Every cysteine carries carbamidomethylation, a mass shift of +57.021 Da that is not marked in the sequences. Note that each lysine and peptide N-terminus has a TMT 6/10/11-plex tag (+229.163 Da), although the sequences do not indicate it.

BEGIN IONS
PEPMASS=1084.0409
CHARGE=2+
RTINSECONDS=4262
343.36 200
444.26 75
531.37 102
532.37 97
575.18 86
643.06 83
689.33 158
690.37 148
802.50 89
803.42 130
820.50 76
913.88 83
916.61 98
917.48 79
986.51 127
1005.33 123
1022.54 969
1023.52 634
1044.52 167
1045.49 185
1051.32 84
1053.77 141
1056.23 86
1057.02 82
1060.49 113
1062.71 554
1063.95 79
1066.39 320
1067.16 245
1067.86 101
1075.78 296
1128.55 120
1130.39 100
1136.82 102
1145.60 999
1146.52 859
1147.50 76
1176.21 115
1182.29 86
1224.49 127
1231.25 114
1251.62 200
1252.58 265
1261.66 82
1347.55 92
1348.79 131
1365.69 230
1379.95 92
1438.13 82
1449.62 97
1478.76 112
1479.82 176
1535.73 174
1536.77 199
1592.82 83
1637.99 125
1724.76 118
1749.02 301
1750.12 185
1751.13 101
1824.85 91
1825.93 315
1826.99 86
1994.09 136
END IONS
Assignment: LTSTSTSDTQNINNSAQR (0.99)
Mods: only the fixed ones; Elemental formula: C83[13C]4H148N27[15N]O36; Precursor mass error: -2.0 ppm; Cleavages seen: 10 of 17; Protein match: Fibroblast growth factor receptor substrate 2 (FRS2, Q8WU20); Location: 325-342; Protein's organism: Homo sapiens; Measured neutral mass: 2166.067 Da
Interpreted peaks: y5 575.18 | y6 689.33 | y8 916.61 | y9 1044.52 | y10 1145.60 | y12 1347.55 | y14 1535.73 | y17 1824.85 | b1 343.36 | b3 531.37 | b6 820.50 | b8 1022.54 | b10 1251.62 | b11 1365.69 | b12 1478.76 | b13 1592.82 | y10-NH3 1128.55 | b6-NH3 803.42 | b6-H2O or y7 802.50 | b8 isotope 1023.52 | y10 isotope 1146.52 | y14 isotope 1536.77

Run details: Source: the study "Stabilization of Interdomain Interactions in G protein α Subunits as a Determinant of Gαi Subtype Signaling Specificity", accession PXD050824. Sample origin: Homo sapiens. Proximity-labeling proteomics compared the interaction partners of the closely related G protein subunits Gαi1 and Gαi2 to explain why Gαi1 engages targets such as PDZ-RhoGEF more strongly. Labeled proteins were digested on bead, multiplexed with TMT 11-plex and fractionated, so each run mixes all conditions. The proteins were cleaved with trypsin. Acquisition details: instrument Orbitrap Fusion, fragmentation CID. Fragment masses are of low resolution, good to about 0.5 m/z.